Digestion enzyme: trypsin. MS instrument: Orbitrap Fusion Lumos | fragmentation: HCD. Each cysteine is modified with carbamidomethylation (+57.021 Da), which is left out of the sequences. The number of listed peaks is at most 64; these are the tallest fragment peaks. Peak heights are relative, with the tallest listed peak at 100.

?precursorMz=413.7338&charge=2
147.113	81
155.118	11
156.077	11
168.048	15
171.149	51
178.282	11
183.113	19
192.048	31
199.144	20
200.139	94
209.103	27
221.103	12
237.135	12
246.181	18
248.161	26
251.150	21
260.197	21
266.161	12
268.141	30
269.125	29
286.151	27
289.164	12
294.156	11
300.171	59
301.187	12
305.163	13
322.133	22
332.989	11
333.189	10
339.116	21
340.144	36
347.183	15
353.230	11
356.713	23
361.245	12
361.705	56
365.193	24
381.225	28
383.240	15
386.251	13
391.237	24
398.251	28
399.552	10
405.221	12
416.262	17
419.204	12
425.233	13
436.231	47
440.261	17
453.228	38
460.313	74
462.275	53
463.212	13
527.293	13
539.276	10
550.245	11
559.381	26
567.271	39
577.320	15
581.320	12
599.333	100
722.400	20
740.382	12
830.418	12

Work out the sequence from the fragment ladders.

With m/z 413.7338 and charge 2+, the precursor has a neutral mass of 825.453 Da.

y series (read from the C-terminus; start 19.018, water plus a proton):
y1 147.113: +128.095 = K
y2 260.197: +113.084 = L/I
y3 391.237: +131.040 = M
y4 462.275: +71.038 = A
y5 599.333: +137.058 = H
The whole peptide (MH+) lies 227.13 above the last y ion, matching a gap that fits A + R, or L/I + N, or Q + V (order open)

b series read N-terminus first; origin at a proton (1.007):
b 365.193: +364.186 = a gap, not read here
b 436.231: +71.038 = A
b 567.271: +131.040 = M
From the final b ion to the whole peptide (MH+ minus water): 241.18 = a gap that fits K + L/I (order open)

Partial sequence: [227.13 Da]HAMLK. Read L as L or I.

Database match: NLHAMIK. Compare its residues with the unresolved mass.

Gap 227.13 -> NL (227.127)
Whole peptide: calculated 825.453 Da, measured 825.453.

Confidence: 99%
Fragment ions:
147.113: y(1)
200.139: a(2)
260.197: y(2)
300.171: y(5)^2+
340.144: int. HAM
347.183: b(3)-H2O
356.713: y(6)^2+
365.193: b(3)
391.237: y(3)
405.221: precursor-NH3^2+
419.204: b(4)-NH3
436.231: b(4)
453.228: int. LHAM
462.275: y(4)
539.276: a(5)
550.245: b(5)-NH3
567.271: b(5)
599.333: y(5)